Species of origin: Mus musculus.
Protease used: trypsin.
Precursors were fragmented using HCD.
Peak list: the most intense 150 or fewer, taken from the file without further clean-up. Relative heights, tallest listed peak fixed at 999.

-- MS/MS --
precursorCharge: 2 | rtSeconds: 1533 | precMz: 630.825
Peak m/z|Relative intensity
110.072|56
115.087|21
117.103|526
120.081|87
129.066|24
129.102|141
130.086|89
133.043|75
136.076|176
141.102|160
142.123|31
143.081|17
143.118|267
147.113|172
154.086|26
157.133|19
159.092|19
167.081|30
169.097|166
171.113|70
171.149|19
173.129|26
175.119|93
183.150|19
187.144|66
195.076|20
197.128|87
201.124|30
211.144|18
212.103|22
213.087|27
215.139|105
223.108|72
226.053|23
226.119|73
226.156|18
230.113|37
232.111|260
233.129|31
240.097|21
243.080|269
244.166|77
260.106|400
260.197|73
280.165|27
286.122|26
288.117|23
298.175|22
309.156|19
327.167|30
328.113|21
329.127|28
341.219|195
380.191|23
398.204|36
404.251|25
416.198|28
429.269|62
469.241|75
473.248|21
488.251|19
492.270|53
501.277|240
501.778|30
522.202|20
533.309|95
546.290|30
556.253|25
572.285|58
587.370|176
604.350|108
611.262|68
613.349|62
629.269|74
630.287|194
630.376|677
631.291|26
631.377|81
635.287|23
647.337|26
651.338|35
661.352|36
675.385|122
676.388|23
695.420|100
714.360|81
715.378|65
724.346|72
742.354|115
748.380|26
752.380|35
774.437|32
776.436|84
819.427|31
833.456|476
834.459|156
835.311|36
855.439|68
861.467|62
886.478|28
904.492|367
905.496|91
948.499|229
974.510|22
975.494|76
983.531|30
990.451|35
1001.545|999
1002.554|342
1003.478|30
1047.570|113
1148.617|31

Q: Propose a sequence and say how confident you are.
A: VC[Carbamidomethyl]PAGTAAC[Carbamidomethyl]LLK
Confidence: 99%

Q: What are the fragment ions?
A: 115.087 (internal AA-CO), 129.066 (internal AG), 129.102 (y1-H2O), 130.086 (y1-NH3), 133.043 (imm(C(cam))), 141.102 (internal PA-CO), 143.081 (internal AA), 147.113 (y1), 169.097 (internal PA), 212.103 (internal AGT-H2O), 226.119 (internal PAG), 230.113 (internal AGT), 232.111 (a2), 260.106 (b2), 260.197 (y2), 327.167 (internal PAGT), 329.127 (internal C[Carbamidomethyl]PA), 398.204 (internal PAGTA), 416.198 (internal AAC[Carbamidomethyl]L), 469.241 (internal PAGTAA), 492.270 (y10-H2O++), 501.277 (y10++), 501.778 (y10++ 13C), 533.309 (y4), 572.285 (y11-H2O++), 604.350 (y5), 675.385 (y6), 676.388 (y6 13C), 776.436 (y7), 833.456 (y8), 834.459 (y8 13C), 886.478 (y9-H2O), 904.492 (y9), 905.496 (y9 13C), 983.531 (y10-H2O), 1001.545 (y10), 1002.554 (y10 13C)

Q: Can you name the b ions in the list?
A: b2.

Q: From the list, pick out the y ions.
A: y1, y2, y4, y5, y6, y7, y8, y9 and y10.